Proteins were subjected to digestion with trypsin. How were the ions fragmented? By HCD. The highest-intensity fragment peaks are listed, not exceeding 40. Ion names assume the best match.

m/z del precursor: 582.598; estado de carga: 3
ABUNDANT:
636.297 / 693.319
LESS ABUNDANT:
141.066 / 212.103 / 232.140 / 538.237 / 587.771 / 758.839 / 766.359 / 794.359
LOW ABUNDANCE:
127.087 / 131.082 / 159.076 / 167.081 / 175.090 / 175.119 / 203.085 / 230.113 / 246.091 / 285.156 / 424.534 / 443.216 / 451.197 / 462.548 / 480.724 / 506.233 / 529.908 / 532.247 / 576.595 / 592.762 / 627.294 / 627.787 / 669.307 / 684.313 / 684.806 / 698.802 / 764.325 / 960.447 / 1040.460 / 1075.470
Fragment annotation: y1 +R 175.119, y2 +G 232.140, y6 532.247, y7 +H 669.307, y8 +P 766.359, y9 +H(cam) 960.447, y9^2 480.724, y10 +D 1075.470, y10^2 538.237, y11^2 +V 587.771, y12^2 +P 636.297, y13^2 +N 693.319, y14^2 +M 758.839, y15^2 +A 794.359, y15^3 529.908, b2 +GT 159.076, b3 +A 230.113, y12-18^2 627.294, y12-17^2 627.787, y13-18^2 684.313, y13-17^2 684.806, b2-18 141.066, b3-18 212.103, a2 131.082, precursor-18^3 576.595, AM-28 internal 175.090, AM internal 203.085, MN internal 246.091, PVDH(cam) internal 506.233
Putative peptide: GTAMNPVDH(cam)PHGGGEGR 0.90
Molecular formula: C70H108N26O25S; Theoretical neutral mass: 1744.7700 Da; Explained intensity: 90%; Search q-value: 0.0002